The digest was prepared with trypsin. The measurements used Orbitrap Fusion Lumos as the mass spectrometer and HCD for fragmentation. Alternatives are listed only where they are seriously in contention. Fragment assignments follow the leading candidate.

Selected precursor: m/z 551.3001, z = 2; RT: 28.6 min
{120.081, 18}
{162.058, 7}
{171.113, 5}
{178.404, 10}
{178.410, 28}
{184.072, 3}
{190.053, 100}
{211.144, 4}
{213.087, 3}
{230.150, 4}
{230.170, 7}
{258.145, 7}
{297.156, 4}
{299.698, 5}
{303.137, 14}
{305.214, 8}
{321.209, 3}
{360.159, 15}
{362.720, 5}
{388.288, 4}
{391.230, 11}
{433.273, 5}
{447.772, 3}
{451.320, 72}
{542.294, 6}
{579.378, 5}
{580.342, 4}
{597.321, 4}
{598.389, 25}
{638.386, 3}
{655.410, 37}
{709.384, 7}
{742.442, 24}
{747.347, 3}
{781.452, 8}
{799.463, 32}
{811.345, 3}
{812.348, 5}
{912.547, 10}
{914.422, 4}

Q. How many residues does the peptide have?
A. Number of residues: 7.

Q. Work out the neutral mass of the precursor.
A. 1100.586 Da. Working: subtract the proton mass 1.00728 from the m/z, then multiply by 2.

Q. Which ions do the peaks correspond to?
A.
120.081,imm F
162.058,a1
171.113,internal LG
190.053,b1
258.145,internal LGS
303.137,b2
305.214,tag ion
360.159,b3
362.720,y4-H2O++
391.230,y5-H2O++
447.772,y6-H2O++
451.320,y1
542.294,p-H2O++
598.389,y2
638.386,y3-NH3
655.410,y3
742.442,y4
781.452,y5-H2O
799.463,y5
912.547,y6

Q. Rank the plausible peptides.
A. (+42.01)-M(+15.99)LGSGFK(+304.21)
Assignment confidence: 99%